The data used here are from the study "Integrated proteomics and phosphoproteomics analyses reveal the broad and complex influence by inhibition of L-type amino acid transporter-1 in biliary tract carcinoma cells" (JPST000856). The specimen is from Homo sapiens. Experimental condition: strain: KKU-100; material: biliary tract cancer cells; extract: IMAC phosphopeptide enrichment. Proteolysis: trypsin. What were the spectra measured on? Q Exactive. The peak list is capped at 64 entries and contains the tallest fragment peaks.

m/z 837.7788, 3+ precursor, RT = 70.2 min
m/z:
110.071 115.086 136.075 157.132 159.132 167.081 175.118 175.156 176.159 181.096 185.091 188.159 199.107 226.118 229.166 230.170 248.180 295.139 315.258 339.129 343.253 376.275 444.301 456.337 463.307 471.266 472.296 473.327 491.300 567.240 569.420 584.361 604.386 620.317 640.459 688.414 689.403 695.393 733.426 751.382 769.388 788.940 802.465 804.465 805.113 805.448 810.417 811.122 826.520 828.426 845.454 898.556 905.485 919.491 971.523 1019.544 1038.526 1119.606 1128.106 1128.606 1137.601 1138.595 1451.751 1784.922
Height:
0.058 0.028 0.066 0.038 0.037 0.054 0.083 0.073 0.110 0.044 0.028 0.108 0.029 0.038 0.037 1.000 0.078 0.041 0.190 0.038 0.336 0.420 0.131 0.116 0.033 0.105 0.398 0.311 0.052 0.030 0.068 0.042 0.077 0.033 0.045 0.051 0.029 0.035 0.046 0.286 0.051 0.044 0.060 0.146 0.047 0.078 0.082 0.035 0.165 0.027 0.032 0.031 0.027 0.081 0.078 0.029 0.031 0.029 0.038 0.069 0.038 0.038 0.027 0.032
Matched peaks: 376.275 (y1 +K(tmt)) | 491.300 (y2 +D) | 604.386 (y3 +L) | 733.426 (y4 +E) | 804.465 (y5 +A) | 919.491 (y6 +D) | 688.414 (y8++ +VK(tmt)) | 802.465 (y10++ +VE) | 343.253 (b1 +(tmt)-L) | 472.296 (b2 +E) | 971.523 (y14-H3PO4++) | 695.393 (b5-H3PO4) | 810.417 (b6-H3PO4) | 1038.526 (b8-H3PO4) | 1137.601 (b9-H3PO4) | 805.448 (b11-H3PO4++) | 905.485 (b13-H3PO4++) | 1019.544 (b15-H3PO4++) | 315.258 (a1) | 444.301 (a2) | 805.113 (p-H3PO4+++) | 230.170 (tag ion) | 1138.595 (b9-H3PO4 M+1)
Shortlist:
  (tmt)-LEPGS(ph)DVEVK(tmt)DAELDK(tmt) (99%)
Molecular formula: C98[13C]12H183N21[15N]3O39P | Calculated monoisotopic mass: 2510.3126 Da | Explained intensity: 57% | Cleavages seen: 10 of 15 | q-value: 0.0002